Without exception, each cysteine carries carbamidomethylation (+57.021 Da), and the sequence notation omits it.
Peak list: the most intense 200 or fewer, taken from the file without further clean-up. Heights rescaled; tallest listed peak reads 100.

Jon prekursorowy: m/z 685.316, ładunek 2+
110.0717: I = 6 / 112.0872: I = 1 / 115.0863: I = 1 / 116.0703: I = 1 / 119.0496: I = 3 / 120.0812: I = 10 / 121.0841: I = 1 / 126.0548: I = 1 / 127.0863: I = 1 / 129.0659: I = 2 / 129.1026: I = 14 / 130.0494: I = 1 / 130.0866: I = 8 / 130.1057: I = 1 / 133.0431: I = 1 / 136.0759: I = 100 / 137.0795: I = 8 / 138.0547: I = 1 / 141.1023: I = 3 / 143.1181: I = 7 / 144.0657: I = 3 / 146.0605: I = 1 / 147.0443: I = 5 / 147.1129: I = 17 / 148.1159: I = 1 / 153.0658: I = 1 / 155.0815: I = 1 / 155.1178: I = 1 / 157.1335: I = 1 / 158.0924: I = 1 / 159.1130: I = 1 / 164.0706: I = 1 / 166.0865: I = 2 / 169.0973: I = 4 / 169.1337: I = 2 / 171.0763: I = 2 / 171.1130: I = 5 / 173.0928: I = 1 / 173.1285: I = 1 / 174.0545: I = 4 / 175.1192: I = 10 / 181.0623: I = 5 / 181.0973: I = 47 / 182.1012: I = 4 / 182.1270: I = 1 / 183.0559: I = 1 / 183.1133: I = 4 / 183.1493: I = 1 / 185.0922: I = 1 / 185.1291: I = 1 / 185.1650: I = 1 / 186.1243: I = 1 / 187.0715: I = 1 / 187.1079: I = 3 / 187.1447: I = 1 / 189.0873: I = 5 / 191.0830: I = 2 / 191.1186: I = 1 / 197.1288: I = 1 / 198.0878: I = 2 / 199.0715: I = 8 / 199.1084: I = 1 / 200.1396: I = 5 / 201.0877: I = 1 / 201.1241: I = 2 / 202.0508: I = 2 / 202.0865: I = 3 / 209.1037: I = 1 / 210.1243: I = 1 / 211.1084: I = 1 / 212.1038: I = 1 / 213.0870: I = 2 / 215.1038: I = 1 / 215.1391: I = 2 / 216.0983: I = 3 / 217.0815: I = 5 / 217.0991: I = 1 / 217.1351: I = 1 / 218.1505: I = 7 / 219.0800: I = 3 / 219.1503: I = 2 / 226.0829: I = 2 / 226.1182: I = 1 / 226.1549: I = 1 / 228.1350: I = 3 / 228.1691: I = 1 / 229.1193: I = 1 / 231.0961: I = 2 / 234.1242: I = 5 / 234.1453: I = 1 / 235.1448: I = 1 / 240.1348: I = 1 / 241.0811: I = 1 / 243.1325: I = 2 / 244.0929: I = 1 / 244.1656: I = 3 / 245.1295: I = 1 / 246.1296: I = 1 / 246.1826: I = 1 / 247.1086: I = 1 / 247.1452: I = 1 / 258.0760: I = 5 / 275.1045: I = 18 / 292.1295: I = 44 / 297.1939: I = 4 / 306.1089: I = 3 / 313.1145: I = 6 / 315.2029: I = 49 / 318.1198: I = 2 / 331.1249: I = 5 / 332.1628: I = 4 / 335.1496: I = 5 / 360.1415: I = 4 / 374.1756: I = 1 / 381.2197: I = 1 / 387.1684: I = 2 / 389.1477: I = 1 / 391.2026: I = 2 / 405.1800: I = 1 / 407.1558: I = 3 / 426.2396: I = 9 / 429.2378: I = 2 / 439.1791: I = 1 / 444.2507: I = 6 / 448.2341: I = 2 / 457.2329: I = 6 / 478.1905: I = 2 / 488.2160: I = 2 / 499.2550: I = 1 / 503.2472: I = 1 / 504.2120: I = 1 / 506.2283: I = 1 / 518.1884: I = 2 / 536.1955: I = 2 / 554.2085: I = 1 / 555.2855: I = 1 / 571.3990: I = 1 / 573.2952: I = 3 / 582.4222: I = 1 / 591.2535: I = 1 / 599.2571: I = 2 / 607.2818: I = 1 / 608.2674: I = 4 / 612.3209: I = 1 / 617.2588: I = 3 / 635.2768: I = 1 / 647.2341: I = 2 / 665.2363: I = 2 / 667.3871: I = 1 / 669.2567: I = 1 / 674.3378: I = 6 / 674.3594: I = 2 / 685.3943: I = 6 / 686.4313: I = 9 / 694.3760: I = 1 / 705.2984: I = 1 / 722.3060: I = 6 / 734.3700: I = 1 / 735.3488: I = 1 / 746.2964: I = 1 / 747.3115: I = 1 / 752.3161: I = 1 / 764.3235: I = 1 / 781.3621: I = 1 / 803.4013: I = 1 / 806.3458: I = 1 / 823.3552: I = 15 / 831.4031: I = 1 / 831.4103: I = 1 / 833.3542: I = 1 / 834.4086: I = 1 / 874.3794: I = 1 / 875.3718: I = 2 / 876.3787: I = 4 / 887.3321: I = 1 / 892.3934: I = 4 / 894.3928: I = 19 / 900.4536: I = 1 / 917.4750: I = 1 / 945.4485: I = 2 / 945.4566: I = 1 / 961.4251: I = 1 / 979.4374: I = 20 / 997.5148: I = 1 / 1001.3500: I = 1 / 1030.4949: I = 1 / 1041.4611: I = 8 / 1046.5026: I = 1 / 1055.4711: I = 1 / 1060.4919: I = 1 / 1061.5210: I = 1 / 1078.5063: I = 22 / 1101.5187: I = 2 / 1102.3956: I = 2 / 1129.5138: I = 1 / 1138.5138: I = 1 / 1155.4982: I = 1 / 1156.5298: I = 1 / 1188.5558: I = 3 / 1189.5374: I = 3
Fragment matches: 147.1129 = y1 +K; 218.1505 = y2 +A; 315.2029 = y3 +P; 444.2507 = y4 +E; 573.2952 = y5 +E; 674.3378 = y6 +T; 979.4374 = y8 +SW(+31.99); 1078.5063 = y9 +V; 292.1295 = b2 +YQ; 391.2026 = b3 +V; 129.1026 = y1-H2O; 130.0866 = y1-NH3; 200.1396 = y2-H2O; 201.1241 = y2-NH3; 297.1939 = y3-H2O; 426.2396 = y4-H2O; 875.3718 = y7-NH3; 961.4251 = y8-H2O; 1060.4919 = y9-H2O; 1188.5558 = y10-H2O; 1189.5374 = y10-NH3; 275.1045 = b2-NH3; 374.1756 = b3-NH3; 141.1023 = int. PA-CO; 159.1130 = int. VS-CO; 169.0973 = int. PA; 187.1079 = int. VS; 213.0870 = int. TE-H2O; 228.1350 = int. QV; 231.0961 = int. TE; 306.1089 = int. SW(+31.99); 360.1415 = int. TEE; 387.1684 = int. VSW(+31.99)-H2O; 389.1477 = int. SW(+31.99)T-H2O; 405.1800 = int. VSW(+31.99); 407.1558 = int. SW(+31.99)T; 506.2283 = int. VSW(+31.99)T; 536.1955 = int. SW(+31.99)TE; 136.0759 = Y immonium; 130.1057 = y1-H2O isotope; 137.0795 = Y immonium isotope; 148.1159 = y1 isotope
Proposed sequence: YQVSW(+31.99)TEEPAK
ID confidence: highly likely
Elemental formula: C61H88N14O22
Bond coverage: 8 of 10
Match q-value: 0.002
Order taken from the database: Y1-Q2, S4-W5

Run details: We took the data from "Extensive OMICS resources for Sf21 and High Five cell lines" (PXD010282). Organisms in this study: Spodoptera frugiperda and Trichoplusia ni. Experimental condition: strain: Sf21; material: cells; extract: tryptic peptides, high pH reversed-phase prefractionated; method: MaxQuant Andromeda peak list, HCD FTMS. Proteolysis was carried out with trypsin. The peak lists were processed by MaxQuant, which moves fragments of known charge to their 1+ m/z.